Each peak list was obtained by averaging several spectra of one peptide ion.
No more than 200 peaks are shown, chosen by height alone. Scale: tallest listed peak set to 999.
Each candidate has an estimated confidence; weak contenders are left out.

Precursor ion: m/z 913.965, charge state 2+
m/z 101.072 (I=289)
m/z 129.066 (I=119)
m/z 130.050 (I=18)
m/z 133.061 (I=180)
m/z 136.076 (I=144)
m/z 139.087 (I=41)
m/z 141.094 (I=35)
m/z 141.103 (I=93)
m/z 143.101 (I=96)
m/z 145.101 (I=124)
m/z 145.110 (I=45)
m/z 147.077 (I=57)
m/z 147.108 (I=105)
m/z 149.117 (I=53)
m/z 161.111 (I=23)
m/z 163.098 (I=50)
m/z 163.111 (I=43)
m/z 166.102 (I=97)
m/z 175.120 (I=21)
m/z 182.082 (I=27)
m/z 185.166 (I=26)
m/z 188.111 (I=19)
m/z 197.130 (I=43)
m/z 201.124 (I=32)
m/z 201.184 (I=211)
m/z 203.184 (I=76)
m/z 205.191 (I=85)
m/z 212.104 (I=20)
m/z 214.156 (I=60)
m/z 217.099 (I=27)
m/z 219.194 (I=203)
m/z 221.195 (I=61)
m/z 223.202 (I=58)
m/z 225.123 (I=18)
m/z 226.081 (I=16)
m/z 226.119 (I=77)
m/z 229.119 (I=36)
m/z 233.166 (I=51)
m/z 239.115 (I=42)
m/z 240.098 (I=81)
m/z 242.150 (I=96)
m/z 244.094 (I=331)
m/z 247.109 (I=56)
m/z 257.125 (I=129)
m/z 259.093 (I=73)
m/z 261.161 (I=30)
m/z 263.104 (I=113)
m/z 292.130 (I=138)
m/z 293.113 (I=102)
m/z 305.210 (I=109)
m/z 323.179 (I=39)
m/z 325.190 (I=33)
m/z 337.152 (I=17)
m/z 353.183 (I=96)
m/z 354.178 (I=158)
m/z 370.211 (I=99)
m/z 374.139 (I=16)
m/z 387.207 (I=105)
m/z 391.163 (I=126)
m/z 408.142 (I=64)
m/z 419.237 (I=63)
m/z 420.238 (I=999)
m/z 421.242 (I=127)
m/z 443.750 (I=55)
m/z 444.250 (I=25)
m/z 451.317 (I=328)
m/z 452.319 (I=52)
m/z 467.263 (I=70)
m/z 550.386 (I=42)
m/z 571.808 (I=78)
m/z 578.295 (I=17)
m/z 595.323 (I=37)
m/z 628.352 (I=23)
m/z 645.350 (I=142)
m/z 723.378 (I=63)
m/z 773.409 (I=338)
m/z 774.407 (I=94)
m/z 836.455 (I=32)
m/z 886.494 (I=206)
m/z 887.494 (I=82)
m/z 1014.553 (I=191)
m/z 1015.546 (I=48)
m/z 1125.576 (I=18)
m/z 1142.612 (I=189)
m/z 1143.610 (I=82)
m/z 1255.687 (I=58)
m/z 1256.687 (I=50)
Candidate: [+304.2054]-DPQQIQQIFN[+0.9840]QY, 0.99
PTMs: an iTRAQ 8-plex tag on the N-terminus and deamidation on N10 | Theoretical neutral mass: 1825.9153 Da | Explained intensity: 49% | Backbone bonds with an ion: 8 of 11 | From protein: L-asparaginase 2 (ansB, P00805) | Position in protein: 337-348
Matched peaks: imm Q 101.072, imm Y 136.076, y1 182.082, y2-H2O 292.130, y2-NH3 293.113, tag ion 305.210, internal-PQQ 354.178, internal-QQI 370.211, internal-FN[+0.9840]Q 391.163, y3-NH3 408.142, b1 420.238, b1 isotope 421.242, internal-PQQI 467.263, internal-PQQIQ 595.323, b3 645.350, internal-PQQIQQ 723.378, b4 773.409, b4 isotope 774.407, b5 886.494, b5 isotope 887.494, b6 1014.553, b6 isotope 1015.546, b7-NH3 1125.576, b7 1142.612, b7 isotope 1143.610, b8 1255.687, b8 isotope 1256.687

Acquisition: The sample was prepared from Escherichia coli. Fragmentation used: HCD.